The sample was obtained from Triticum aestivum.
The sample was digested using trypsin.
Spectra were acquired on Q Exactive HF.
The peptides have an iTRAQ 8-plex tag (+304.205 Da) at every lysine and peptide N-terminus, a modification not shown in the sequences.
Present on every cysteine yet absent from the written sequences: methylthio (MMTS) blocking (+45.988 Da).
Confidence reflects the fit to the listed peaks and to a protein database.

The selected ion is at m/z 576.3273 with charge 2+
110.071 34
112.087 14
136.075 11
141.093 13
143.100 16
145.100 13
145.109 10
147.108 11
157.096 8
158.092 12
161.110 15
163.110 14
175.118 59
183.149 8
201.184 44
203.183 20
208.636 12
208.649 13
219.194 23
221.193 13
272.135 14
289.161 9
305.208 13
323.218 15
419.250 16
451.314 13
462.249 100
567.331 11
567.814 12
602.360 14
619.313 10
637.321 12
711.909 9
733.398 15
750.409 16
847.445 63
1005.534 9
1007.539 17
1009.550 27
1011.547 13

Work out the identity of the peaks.
y1 175.118, y2 289.161, y5 602.360, y6 733.398, b1 419.250, b3 637.321, b4 750.409, y1-NH3 158.092, y2-NH3 272.135, b3-H2O 619.313, precursor-NH3++ 567.814, R-NH3 immonium 112.087

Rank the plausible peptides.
{"NMSLINR": "90%", "NMSLLNR": "5%"}

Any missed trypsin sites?
No.